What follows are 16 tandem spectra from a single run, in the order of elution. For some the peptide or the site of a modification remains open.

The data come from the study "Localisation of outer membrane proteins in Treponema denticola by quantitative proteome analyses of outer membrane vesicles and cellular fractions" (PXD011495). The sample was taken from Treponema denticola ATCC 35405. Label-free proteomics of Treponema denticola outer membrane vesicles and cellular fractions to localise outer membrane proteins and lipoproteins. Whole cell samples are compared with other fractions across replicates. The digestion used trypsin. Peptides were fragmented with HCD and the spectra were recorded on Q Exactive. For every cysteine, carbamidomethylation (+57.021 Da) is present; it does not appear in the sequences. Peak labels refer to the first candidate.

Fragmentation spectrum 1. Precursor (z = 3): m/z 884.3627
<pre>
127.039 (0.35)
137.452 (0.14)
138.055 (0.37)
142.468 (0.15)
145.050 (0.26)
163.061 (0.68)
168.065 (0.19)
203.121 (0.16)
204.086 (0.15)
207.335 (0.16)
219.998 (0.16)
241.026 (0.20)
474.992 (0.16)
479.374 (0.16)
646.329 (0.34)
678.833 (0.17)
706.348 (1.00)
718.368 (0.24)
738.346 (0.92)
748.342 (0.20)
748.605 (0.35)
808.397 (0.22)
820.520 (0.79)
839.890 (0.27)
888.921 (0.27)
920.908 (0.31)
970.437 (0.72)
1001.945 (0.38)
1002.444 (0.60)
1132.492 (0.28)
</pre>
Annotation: none made
Ranking: none found

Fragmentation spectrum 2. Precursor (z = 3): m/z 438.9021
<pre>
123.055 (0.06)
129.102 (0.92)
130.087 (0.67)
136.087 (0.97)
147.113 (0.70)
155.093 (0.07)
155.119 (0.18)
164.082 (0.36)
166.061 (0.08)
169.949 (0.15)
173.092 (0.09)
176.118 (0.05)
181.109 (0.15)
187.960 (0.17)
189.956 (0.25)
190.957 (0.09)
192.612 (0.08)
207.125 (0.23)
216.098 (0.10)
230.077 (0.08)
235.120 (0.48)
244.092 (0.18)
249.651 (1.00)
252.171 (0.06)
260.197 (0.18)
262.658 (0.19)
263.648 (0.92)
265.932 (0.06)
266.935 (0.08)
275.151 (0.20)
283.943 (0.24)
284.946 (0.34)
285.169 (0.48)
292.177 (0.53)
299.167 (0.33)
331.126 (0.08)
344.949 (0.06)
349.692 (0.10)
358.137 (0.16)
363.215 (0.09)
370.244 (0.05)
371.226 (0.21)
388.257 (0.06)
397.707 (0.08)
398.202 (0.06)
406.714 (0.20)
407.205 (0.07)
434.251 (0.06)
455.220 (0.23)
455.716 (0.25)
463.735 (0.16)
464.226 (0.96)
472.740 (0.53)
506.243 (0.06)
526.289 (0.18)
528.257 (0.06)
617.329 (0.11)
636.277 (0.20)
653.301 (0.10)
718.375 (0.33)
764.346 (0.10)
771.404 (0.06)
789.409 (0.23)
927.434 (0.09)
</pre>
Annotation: none made
Ranking: no confident match

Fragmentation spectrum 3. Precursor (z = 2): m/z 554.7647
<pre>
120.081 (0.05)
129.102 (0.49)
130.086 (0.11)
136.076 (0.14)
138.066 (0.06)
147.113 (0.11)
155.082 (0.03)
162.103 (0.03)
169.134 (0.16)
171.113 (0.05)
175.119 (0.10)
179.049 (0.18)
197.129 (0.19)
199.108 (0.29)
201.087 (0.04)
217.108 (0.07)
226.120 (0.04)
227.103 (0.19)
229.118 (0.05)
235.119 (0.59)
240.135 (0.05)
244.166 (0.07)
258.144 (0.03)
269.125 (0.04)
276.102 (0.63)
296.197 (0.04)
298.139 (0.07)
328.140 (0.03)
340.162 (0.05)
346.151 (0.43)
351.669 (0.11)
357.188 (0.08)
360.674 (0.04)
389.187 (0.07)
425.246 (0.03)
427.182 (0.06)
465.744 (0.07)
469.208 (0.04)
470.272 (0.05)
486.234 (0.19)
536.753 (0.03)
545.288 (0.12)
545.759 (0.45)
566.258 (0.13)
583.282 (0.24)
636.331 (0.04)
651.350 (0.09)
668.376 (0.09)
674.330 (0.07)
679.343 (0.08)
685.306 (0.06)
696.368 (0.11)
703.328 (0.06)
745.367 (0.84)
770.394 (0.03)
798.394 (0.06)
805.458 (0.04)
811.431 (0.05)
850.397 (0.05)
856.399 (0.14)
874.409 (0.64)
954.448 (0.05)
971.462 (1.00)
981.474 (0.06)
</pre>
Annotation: none made
Ranking: unassigned

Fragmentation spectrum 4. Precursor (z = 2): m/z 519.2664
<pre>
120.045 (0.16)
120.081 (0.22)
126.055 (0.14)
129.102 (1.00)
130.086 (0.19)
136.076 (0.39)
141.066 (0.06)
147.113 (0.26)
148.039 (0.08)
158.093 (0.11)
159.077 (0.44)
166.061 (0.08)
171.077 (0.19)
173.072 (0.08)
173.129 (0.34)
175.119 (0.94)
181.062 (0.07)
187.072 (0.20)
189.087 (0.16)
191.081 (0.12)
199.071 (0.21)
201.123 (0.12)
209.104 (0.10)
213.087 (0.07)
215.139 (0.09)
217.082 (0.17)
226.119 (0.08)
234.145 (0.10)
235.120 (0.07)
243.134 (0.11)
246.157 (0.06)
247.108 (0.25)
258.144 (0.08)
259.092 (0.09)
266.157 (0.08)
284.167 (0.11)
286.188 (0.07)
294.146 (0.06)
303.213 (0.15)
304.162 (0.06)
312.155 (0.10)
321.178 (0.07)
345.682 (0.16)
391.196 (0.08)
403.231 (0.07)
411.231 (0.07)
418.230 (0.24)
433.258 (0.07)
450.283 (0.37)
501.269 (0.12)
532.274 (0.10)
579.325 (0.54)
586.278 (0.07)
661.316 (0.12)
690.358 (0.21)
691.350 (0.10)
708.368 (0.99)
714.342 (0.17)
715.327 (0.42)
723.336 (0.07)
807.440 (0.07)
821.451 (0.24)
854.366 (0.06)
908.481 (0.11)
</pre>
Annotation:
175.119 → y1 +R
303.213 → y2 +K
450.283 → y3 +F
579.325 → y4 +E
708.368 → y5 +E
821.451 → y6 +I
411.231 → y6(2+)
908.481 → y7 +S
217.082 → b2 +ES
158.093 → y1-NH3
286.188 → y2-NH3
433.258 → y3-NH3
690.358 → y5-H2O
345.682 → y5-H2O(2+)
199.071 → b2-H2O
312.155 → b3-H2O
189.087 → a2
173.129 → internal SI-CO
201.123 → internal SI
215.139 → internal IE-CO
243.134 → internal IE
259.092 → internal EE
120.081 → immonium F
Ranking:
  ESIEEFKR (firm)
Precursor error: -0.7 ppm
Taxon: Treponema denticola

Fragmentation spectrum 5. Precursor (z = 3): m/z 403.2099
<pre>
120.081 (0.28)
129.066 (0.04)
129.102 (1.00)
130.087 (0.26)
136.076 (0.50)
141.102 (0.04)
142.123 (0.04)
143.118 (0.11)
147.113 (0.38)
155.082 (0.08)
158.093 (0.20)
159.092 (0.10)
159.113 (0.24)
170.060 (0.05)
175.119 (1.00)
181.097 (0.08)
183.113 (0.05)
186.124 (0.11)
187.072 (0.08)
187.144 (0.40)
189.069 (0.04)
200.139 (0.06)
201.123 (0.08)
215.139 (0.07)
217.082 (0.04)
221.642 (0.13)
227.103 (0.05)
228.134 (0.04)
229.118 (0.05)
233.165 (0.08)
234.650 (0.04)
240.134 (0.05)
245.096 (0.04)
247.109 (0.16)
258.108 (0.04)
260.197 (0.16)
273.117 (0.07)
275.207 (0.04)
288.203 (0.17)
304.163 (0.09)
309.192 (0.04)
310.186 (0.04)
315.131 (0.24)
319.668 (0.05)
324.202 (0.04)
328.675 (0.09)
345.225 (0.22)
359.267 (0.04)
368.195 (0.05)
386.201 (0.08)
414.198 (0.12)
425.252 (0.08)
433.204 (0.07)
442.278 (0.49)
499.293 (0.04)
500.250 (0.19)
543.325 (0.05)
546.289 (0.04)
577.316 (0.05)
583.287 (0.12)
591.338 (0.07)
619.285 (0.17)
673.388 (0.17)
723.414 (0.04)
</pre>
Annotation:
175.119 → y1 +R
288.203 → y2 +L
345.225 → y3 +G
442.278 → y4 +P
221.642 → y4(2+)
543.325 → y5 +T
158.093 → y1-NH3
425.252 → y4-NH3
723.414 → y7-CH4SO
500.250 → b4-H2O
136.076 → immonium Y
Ranking:
  EYKPM(+15.99)TPGLR (good)
Precursor error: +1.0 ppm
Taxon: Treponema denticola

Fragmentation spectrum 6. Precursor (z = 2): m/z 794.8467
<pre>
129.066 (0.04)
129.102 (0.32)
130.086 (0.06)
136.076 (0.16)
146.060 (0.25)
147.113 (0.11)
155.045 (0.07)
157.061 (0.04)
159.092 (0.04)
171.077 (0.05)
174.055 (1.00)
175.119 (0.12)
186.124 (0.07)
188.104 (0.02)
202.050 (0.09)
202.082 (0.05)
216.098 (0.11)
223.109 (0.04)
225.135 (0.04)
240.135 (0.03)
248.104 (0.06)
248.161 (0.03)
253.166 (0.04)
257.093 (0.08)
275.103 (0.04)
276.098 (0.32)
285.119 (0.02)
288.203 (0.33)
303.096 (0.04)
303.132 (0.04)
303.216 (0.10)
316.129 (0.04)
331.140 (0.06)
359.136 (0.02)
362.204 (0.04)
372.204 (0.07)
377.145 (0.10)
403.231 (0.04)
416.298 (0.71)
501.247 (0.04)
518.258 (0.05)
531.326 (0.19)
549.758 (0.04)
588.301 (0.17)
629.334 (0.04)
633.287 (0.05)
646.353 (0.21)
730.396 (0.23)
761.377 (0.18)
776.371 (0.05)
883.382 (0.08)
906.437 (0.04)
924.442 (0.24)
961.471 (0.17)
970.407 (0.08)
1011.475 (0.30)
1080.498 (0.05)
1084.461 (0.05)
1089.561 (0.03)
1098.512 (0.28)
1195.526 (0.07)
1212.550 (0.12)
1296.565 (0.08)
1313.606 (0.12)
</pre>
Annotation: none made
Ranking: unidentified
A peptide near this m/z would explain some peaks: GKWEKPFEPENTK, charge 2, m/z 795.40; its peaks: y1 147.113, b2 186.124, y2 248.161, y3 362.204, b3 372.204, b4 501.247, y5 588.301, y9 1089.561

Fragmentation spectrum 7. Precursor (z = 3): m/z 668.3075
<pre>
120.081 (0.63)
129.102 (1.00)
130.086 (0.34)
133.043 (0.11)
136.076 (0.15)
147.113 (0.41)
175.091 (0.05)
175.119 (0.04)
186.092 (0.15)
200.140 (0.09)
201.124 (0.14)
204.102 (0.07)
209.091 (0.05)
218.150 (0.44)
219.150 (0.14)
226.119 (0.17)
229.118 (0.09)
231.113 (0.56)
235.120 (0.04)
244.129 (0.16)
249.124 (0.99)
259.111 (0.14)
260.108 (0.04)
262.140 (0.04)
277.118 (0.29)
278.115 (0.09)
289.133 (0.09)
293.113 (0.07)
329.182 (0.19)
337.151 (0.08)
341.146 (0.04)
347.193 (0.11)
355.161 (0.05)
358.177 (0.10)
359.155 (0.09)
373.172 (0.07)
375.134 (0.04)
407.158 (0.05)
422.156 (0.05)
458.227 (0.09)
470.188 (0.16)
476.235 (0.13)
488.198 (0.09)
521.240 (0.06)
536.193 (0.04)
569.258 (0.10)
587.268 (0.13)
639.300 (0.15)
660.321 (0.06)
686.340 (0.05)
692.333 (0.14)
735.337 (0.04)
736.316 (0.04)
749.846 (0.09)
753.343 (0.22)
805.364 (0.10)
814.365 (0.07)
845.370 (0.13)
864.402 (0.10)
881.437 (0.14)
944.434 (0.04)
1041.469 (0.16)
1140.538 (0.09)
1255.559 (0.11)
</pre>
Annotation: none made
Ranking: unassigned

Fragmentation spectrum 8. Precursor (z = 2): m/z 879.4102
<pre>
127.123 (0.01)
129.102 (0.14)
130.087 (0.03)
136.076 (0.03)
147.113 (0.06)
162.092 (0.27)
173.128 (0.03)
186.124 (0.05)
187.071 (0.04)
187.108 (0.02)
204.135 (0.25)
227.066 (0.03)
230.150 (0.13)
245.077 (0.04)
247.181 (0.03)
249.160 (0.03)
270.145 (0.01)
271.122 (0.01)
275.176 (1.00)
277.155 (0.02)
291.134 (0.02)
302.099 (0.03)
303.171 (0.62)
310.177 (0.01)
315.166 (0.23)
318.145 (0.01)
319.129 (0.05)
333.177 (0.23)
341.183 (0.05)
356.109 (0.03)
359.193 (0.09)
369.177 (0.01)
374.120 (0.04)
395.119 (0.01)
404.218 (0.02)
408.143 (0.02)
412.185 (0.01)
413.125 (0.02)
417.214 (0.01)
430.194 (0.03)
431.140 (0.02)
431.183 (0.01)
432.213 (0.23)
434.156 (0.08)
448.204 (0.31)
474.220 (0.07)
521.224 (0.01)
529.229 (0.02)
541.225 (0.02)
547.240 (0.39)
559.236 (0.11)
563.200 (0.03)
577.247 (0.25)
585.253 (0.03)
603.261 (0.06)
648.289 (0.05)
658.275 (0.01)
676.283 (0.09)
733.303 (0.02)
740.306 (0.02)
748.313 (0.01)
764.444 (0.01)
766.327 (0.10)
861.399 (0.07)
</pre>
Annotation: none made
Ranking: unidentified

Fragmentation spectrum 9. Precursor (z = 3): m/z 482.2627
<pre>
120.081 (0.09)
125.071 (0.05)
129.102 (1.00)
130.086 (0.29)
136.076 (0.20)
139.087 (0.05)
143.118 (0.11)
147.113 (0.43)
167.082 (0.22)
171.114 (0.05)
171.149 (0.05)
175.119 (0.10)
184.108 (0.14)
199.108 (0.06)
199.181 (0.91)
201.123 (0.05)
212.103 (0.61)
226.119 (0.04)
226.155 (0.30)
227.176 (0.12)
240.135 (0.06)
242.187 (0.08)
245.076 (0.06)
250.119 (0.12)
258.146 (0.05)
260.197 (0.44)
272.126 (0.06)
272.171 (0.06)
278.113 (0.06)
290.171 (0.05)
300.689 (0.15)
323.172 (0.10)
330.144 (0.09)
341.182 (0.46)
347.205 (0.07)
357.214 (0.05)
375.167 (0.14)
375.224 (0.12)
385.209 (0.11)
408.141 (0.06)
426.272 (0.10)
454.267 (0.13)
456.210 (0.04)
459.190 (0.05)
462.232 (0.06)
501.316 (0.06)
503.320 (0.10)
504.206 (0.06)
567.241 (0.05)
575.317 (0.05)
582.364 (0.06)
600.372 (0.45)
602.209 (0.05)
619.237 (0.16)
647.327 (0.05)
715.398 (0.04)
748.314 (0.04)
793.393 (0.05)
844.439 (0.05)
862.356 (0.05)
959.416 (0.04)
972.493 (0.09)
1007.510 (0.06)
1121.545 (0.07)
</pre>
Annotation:
147.113 → y1 +K
260.197 → y2 +I
375.224 → y3 +D
503.320 → y4 +K
600.372 → y5 +P
300.689 → y5(2+)
715.398 → y6 +D
844.439 → y7 +E
1007.510 → y8 +Y
1121.545 → y9 +N
227.176 → b2 +LI
129.102 → y1-H2O
130.086 → y1-NH3
242.187 → y2-H2O
357.214 → y3-H2O
582.364 → y5-H2O
199.181 → a2
341.182 → internal DPK
375.167 → internal PNY
408.141 → internal YED
454.267 → internal PKDI
456.210 → internal DPKD
504.206 → internal PNYE
619.237 → internal PNYED
136.076 → immonium Y
Ranking:
  LIPNYEDPKDIK (firm)
Precursor error: +3.7 ppm
Taxon: Treponema denticola

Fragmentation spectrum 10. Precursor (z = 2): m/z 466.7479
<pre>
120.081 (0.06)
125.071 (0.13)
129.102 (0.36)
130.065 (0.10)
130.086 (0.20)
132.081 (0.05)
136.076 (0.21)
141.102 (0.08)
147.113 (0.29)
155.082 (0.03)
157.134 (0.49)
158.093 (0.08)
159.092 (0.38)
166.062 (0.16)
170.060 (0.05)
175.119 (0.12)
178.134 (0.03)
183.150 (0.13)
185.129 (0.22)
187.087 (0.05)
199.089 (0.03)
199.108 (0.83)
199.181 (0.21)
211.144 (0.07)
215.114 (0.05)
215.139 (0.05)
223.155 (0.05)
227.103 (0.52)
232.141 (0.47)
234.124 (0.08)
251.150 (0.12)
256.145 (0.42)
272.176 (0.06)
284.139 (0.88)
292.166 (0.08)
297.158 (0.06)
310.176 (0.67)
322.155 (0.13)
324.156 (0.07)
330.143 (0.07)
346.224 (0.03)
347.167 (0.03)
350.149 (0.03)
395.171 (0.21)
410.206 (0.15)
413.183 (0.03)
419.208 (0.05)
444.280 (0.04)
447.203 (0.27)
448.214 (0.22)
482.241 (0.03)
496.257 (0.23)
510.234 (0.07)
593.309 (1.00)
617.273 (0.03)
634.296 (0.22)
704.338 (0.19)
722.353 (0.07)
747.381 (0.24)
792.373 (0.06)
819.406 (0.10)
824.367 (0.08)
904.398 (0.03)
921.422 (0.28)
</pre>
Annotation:
147.113 → y1 +K
310.176 → y2 +Y
496.257 → y3 +W
593.309 → y4 +P
297.158 → y4(2+)
722.353 → y5 +E
819.406 → y6 +P
410.206 → y6(2+)
211.144 → b2 +LP
129.102 → y1-H2O
130.086 → y1-NH3
292.166 → y2-H2O
704.338 → y5-H2O
183.150 → a2
324.156 → internal PEP
395.171 → internal EPW-H2O
413.183 → internal EPW
447.203 → internal PWY
510.234 → internal PEPW
136.076 → immonium Y
159.092 → immonium W
Ranking:
  LPEPWYK (firm)
Precursor error: +1.0 ppm
Taxon: Treponema denticola

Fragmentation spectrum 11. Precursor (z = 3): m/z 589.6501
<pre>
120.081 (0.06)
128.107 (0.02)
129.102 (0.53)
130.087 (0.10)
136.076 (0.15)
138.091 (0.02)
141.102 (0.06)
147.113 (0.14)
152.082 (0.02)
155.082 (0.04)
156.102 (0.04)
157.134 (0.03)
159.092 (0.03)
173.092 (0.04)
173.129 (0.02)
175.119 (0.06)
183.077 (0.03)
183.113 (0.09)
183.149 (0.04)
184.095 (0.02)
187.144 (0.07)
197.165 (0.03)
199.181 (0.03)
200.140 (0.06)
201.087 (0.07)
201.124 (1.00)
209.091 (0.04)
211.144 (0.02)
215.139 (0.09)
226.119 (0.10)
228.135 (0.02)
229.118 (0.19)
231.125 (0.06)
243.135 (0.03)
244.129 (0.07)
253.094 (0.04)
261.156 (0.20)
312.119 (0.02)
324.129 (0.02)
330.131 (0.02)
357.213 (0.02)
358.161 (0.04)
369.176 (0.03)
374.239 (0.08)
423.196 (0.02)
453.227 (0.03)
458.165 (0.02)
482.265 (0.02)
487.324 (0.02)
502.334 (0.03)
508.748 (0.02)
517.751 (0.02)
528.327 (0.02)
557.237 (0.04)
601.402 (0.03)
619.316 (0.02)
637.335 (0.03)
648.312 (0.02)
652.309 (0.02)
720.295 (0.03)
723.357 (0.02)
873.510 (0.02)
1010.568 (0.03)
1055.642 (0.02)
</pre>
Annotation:
147.113 → y1 +K
261.156 → y2 +N
374.239 → y3 +I
487.324 → y4 +I
873.510 → y8
1010.568 → y9 +H
229.118 → b2 +DL
358.161 → b3 +E
129.102 → y1-H2O
130.087 → y1-NH3
244.129 → y2-NH3
357.213 → y3-NH3
201.124 → a2
173.092 → internal EA-CO
183.077 → internal EA-H2O
187.144 → internal TI-CO
200.140 → internal AK
201.087 → internal EA
215.139 → internal TI
228.135 → internal IN
243.135 → internal LE
253.094 → internal HD
312.119 → internal EAE-H2O
324.129 → internal HDA
330.131 → internal EAE
423.196 → internal HDAV
Ranking:
  DLEAEAKHDAVTIINK (firm)
Precursor error: +4.2 ppm
Taxon: Treponema denticola

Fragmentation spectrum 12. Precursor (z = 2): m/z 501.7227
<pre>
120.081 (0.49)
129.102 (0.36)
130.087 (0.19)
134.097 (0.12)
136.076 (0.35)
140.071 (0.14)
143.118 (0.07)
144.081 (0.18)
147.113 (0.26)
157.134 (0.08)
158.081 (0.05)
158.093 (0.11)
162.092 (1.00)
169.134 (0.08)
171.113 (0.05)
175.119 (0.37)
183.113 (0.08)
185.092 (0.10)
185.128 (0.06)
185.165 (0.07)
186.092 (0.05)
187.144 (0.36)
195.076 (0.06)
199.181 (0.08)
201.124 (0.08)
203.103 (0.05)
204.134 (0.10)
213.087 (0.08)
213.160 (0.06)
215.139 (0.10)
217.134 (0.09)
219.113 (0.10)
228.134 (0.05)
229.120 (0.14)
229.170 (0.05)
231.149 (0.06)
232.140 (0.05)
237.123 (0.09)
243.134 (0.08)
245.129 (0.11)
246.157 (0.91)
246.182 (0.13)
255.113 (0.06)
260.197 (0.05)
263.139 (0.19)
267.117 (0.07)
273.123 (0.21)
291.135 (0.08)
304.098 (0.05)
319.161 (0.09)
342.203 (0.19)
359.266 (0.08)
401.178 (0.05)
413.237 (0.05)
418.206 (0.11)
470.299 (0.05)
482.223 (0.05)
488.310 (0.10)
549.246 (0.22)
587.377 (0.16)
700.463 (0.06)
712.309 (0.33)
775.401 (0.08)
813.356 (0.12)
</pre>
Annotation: none made
Ranking: no peptide assigned

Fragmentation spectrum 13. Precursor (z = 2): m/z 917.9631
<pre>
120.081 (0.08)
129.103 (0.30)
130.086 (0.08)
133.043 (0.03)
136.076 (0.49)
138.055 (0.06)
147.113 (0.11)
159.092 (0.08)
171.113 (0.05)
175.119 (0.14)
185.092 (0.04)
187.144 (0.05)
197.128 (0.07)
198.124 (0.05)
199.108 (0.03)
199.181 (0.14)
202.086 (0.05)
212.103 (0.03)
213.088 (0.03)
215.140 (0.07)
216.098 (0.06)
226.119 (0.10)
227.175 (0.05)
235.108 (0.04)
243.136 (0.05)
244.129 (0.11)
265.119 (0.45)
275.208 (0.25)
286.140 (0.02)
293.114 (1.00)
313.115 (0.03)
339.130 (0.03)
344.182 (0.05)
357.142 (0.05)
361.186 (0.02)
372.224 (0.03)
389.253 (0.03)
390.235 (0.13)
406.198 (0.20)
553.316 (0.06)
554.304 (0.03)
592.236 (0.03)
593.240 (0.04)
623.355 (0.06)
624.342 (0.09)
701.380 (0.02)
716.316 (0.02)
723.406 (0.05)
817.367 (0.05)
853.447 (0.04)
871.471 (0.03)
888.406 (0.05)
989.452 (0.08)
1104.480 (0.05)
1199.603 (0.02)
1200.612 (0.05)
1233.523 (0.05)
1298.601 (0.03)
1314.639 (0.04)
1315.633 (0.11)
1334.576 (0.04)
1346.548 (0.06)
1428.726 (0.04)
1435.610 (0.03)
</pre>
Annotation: none made
Ranking: not identified

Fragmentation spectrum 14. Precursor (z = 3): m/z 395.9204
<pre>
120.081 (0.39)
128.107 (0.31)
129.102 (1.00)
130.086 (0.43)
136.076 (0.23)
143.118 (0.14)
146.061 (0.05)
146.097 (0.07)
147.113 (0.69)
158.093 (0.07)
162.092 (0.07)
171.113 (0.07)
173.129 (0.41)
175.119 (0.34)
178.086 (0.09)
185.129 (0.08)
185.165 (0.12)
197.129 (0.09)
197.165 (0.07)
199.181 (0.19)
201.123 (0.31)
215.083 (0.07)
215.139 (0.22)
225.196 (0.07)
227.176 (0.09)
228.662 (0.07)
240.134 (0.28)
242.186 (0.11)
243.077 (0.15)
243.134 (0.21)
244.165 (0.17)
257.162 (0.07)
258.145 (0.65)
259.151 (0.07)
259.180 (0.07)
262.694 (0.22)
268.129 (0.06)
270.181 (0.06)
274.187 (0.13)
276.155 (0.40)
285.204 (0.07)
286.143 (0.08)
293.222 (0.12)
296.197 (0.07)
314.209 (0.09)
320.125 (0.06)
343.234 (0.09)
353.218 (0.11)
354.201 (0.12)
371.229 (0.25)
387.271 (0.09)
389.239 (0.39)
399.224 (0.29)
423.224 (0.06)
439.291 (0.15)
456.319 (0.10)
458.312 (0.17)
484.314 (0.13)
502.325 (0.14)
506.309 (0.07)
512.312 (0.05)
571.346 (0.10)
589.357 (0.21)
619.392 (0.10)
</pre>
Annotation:
147.113 → y1 +K
276.155 → y2 +E
389.239 → y3 +I
502.325 → y4 +L
589.357 → y5 +S
242.186 → b2 +IK
371.229 → b3 +E
484.314 → b4 +L
129.102 → y1-H2O
130.086 → y1-NH3
258.145 → y2-H2O
571.346 → y5-H2O
353.218 → b3-H2O
354.201 → b3-NH3
343.234 → a3
456.319 → a4
296.197 → internal LLS-H2O
314.209 → internal LLS
Ranking:
  IKELLSLIEK (firm)
Precursor error: +1.1 ppm
Taxon: Treponema denticola

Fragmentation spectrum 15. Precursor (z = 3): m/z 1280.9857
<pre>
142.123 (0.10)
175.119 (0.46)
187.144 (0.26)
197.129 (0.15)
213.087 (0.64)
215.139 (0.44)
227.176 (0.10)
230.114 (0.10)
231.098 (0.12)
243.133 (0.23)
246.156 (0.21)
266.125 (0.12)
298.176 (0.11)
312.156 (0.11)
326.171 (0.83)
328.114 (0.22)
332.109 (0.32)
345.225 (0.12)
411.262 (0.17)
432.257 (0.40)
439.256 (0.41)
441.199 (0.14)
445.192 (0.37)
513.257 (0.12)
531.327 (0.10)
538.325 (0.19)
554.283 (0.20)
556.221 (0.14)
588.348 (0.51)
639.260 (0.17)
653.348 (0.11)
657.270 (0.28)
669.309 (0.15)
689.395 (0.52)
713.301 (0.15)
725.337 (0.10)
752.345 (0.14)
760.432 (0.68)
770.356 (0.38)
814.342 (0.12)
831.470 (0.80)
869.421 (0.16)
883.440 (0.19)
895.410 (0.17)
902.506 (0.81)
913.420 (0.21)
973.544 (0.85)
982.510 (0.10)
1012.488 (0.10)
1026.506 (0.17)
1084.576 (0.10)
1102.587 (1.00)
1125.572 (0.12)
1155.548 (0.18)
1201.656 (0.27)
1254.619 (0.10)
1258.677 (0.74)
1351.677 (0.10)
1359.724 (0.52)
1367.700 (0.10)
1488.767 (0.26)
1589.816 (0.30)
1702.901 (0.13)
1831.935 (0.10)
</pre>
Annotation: none made
Ranking: no reliable match

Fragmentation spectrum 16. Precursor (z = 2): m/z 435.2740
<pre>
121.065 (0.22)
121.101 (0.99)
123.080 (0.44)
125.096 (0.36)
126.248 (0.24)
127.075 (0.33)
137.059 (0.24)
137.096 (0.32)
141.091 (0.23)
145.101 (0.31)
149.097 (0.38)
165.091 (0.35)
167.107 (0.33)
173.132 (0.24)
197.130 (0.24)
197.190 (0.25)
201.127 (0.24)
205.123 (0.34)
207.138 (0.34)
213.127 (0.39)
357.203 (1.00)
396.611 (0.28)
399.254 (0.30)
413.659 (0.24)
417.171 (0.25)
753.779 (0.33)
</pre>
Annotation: none made
Ranking: no confident match